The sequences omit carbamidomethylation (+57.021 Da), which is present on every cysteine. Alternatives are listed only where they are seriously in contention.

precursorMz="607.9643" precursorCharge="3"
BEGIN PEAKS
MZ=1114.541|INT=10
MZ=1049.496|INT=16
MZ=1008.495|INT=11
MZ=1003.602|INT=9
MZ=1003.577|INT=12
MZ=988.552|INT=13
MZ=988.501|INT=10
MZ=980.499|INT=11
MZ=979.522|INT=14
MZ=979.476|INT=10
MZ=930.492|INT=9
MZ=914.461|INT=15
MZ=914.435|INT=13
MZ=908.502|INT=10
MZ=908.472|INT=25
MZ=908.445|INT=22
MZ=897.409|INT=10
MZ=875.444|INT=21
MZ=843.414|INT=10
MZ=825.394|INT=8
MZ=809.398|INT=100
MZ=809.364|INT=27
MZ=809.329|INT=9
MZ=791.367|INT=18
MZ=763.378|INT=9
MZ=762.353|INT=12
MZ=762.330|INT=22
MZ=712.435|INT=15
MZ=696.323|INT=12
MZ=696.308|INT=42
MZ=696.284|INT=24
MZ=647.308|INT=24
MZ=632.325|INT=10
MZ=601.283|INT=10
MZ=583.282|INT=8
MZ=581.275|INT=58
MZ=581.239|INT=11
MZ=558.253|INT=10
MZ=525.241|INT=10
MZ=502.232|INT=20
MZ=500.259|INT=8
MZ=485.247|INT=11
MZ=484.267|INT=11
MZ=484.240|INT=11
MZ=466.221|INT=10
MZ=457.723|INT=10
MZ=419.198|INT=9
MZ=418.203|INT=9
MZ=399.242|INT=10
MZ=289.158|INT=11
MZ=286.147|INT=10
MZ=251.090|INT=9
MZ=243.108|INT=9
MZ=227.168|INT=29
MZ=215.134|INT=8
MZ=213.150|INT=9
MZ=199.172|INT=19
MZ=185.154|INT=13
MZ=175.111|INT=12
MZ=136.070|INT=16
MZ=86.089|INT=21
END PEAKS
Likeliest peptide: VWSEVNQAVLDYENR (prob. 99%)
Modified residues: none
Molecular formula: C80H120N22O27
Calculated monoisotopic mass: 1820.8693 Da
Precursor mass error: +1.0 ppm
Matched intensity: 26%
Cleavages seen: 8 of 14
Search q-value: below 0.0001
Protein: Glucose-induced degradation protein 8 homolog (GID8, Q9NWU2)
Protein positions: 172-186
Observed mass: 1820.871 Da
Residues the ladder does not order: V1-E4, V5-Q7, N14-R15
Peak annotations: 581.275 (y_4), 809.364 (y_6), 696.284 (y_5), 908.445 (y_7), 502.232 (b_4), 791.367 (y_6-H2O), 914.435 (b_8), 289.158 (y_2), 979.476 (y_8), 843.414 (b_7), 897.409 (b_8-NH3), 418.203 (y_3), 825.394 (b_7-H2O), 583.282 (b_5-H2O)

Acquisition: The analysed material came from Homo sapiens. Conditions of this sample: strain: TIG-120; material: dermal fibroblast cells. The sample was digested using trypsin. Instrument = TripleTOF 5600.